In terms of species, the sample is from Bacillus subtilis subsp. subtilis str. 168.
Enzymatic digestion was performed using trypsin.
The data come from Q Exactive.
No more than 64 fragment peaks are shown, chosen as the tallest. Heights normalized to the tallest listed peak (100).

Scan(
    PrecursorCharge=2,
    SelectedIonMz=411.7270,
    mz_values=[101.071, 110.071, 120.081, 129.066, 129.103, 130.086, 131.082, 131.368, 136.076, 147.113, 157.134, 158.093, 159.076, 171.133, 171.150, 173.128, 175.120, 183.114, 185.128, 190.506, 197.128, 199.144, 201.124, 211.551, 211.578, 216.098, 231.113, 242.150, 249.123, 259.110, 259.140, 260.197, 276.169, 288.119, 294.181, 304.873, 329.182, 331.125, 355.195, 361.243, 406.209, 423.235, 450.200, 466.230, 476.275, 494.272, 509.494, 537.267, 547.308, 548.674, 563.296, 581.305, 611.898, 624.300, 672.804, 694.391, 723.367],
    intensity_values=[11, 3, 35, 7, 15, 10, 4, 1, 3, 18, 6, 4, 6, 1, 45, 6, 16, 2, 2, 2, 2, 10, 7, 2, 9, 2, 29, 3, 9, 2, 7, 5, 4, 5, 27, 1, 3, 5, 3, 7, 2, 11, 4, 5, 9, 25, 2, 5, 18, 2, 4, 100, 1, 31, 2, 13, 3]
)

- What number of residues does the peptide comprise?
  8 residues long.

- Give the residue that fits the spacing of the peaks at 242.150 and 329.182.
  The observed gap, 87.032, agrees with the residue mass of serine (S), 87.032.

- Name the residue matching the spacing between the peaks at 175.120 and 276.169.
  The gap equals 101.049 and corresponds to threonine (T), which has a residue mass of 101.048.

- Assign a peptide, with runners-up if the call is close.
  GAISAFTR
Probability correct: 99%

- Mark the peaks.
  * 101.071 = a2
* 120.081 = imm(F)
* 129.066 = b2
* 131.082 = internal-SA-CO
* 157.134 = internal-AI-CO
* 158.093 = y1-NH3
* 159.076 = internal-SA
* 173.128 = internal-IS-CO
* 175.120 = y1
* 183.114 = internal-IS-H2O
* 185.128 = internal-AI
* 201.124 = internal-IS
* 231.113 = internal-FT-H2O
* 242.150 = b3
* 249.123 = internal-FT
* 259.140 = y2-NH3
* 276.169 = y2
* 329.182 = b4
* 406.209 = y3-NH3
* 423.235 = y3
* 494.272 = y4
* 563.296 = y5-H2O
* 581.305 = y5
* 694.391 = y6

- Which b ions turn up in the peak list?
  b2, b3 and b4.